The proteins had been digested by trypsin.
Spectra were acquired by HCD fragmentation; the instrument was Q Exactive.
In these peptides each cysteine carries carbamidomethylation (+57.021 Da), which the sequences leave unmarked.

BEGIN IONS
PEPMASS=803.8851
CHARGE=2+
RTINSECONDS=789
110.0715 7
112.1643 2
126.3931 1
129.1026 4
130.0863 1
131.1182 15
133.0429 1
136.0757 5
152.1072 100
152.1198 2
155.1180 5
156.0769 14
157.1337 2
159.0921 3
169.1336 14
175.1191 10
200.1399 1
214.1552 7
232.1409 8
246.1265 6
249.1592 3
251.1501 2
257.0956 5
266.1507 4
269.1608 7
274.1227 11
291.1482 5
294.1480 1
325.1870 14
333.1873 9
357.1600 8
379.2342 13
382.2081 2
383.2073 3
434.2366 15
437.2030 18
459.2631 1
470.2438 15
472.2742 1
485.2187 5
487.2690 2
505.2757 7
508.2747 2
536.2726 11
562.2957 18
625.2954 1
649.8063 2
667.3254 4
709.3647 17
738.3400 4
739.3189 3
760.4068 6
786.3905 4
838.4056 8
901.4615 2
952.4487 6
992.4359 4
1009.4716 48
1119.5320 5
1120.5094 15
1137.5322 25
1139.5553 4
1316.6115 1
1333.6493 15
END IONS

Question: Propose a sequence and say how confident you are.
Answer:
- LCK(+68.03)QGNEFGATTGR - high, 90%

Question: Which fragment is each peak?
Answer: y10+ = 1009.4716, y11+ = 1137.5322, y6+ = 562.2957, y7+ = 709.3647, y11-NH3+ = 1120.5094, b3+ = 470.2438, y4+ = 434.2366, y12+ = 1333.6493, int(K(+68.03)Q) = 325.1870, b2+ = 274.1227, y1+ = 175.1191, y3+ = 333.1873, y8+ = 838.4056, int(CK(+68.03)) = 357.1600, y2+ = 232.1409, y5+ = 505.2757, y9+ = 952.4487, a2+ = 246.1265, int(CK(+68.03)Q) = 485.2187, y13-H2O++ = 738.3400, y12++ = 667.3254, y10-NH3+ = 992.4359, int(K(+68.03)QG) = 382.2081, imm(C(cam)) = 133.0429

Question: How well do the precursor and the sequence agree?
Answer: Referenced to the computed m/z of 803.8857, the error is -0.8 ppm.

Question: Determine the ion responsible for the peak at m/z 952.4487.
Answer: At m/z 952.4487 the ion is y9+, which denotes the last 9 residues (NEFGATTGR), charge 1+.

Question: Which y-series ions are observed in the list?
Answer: y1, y2, y3, y4, y5, y6, y7, y8, y9, y10, y11 and y12.